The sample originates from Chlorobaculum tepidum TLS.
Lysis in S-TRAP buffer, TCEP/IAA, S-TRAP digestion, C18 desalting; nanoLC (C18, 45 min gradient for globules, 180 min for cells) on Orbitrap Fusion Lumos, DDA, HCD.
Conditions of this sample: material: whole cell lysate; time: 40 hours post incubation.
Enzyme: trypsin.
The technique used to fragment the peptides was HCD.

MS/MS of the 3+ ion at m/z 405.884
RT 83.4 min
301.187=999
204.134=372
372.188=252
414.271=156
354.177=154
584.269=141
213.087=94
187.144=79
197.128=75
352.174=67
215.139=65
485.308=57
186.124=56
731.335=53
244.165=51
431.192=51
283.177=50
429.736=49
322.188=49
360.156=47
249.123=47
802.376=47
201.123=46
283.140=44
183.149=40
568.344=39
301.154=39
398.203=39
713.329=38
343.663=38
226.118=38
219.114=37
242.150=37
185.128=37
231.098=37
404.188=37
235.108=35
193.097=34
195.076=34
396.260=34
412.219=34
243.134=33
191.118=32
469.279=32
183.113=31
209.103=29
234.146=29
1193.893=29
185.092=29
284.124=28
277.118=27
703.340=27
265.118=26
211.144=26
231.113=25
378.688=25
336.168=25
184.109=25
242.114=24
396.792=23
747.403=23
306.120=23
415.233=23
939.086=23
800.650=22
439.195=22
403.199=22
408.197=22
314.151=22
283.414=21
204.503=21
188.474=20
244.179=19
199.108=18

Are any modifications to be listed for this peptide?
No, none.

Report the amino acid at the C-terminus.
The residue is lysine (K).

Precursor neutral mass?
Result 1214.630 Da; calc: (m/z − 1.00728) × 3.

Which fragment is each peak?
204.134 y2 +GK
301.187 y3 +P
414.271 y4 +L
485.308 y5 +A
747.403 y7 +DF
301.154 b3 +GDK
372.188 b4 +A
584.269 b6 +PD
731.335 b7 +F
802.376 b8 +A
186.124 y2-H2O
283.177 y3-H2O
396.260 y4-H2O
283.140 b3-H2O
284.124 b3-NH3
354.177 b4-H2O
226.118 b5-H2O 2+
713.329 b7-H2O
703.340 a7
183.149 internal LP-CO
185.092 internal PD-CO
185.128 internal AL
191.118 internal FA-CO
211.144 internal LP
213.087 internal PD
219.114 internal FA
360.156 internal PDF
412.219 internal DKAP
431.192 internal APDF

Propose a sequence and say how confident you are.
GDKAPDFALPGK
Match confidence: 0.99
Not ruled out: none

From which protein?
Thiol:disulfide interchange protein DsbE, putative (CT1072, Q8KDH8), residues 32 to 43.

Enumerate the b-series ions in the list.
b3, b4, b6, b7 and b8.